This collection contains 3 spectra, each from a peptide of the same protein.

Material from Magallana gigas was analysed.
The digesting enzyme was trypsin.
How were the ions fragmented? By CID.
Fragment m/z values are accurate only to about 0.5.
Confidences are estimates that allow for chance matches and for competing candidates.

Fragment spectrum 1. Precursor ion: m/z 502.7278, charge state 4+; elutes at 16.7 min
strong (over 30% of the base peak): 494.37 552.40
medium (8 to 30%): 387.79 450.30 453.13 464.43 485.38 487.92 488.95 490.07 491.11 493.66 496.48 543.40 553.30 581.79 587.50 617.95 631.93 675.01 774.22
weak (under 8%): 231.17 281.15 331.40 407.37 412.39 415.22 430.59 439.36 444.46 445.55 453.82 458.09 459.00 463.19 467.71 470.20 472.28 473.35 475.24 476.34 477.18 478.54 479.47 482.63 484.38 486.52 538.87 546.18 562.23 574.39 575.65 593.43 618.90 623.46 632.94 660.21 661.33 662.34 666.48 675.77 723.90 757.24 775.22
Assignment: TEEDANNMENAEEQKKK
Confidence: 99%
Lower-ranked matches: nothing close
Annotated peaks: 231.17 is b2, 387.79 is b7²⁺, 453.13 is b8²⁺, 475.24 is b4, 487.92 is y8²⁺, 543.40 is y9-H2O²⁺, 546.18 is b5, 552.40 is y9²⁺, 617.95 is y10²⁺, 675.01 is y11²⁺ or b12²⁺, 774.22 is b7, 775.22 is b7 M+1

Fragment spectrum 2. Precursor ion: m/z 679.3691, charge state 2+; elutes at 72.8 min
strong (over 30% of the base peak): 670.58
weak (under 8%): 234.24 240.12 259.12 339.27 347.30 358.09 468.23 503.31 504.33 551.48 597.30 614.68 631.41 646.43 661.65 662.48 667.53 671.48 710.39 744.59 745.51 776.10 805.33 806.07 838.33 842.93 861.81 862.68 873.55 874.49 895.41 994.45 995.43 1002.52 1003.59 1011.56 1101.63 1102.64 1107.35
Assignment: QQVEELQGVLSK
Confidence: 99%
Lower-ranked matches: nothing close
Annotated peaks: 240.12 is b2-NH3, 339.27 is b3-NH3, 347.30 is y3, 468.23 is b4-NH3, 503.31 is y5, 504.33 is y5 M+1, 597.30 is b5-NH3, 631.41 is y6, 670.58 is precursor-H2O²⁺, 710.39 is b6-NH3, 744.59 is y7, 745.51 is y7 M+1, 873.55 is y8, 874.49 is y8 M+1, 895.41 is b8-NH3, 994.45 is b9-NH3, 995.43 is b9-NH3 M+1, 1002.52 is y9, 1003.59 is y9 M+1, 1011.56 is b9, 1101.63 is y10, 1102.64 is y10 M+1

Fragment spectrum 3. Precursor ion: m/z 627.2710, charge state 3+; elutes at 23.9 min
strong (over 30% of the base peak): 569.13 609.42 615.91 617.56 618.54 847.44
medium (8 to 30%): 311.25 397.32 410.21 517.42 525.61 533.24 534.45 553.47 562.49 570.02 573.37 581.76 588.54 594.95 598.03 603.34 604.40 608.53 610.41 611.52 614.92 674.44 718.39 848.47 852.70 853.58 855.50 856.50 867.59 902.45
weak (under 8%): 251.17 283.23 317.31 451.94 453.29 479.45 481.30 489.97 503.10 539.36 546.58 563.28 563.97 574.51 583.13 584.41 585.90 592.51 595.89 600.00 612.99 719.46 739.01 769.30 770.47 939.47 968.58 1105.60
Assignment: KTEEDANNMENAEEQK
Confidence: 99%
Lower-ranked matches: nothing close
Annotated peaks: 451.94 is b8²⁺, 489.97 is y8²⁺, 517.42 is b9²⁺, 533.24 is y4, 581.76 is b10²⁺, 594.95 is y10-H2O²⁺, 603.34 is b5, 604.40 is y5, 674.44 is b6 or b12²⁺, 718.39 is y6, 719.46 is y6 M+1, 739.01 is b13²⁺, 847.44 is y7, 848.47 is y7 M+1, 867.59 is b15²⁺ or y15-H2O²⁺, 902.45 is b8

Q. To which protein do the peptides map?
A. Myosin heavy chain, non-muscle (CGI_10008717, K1QXX7).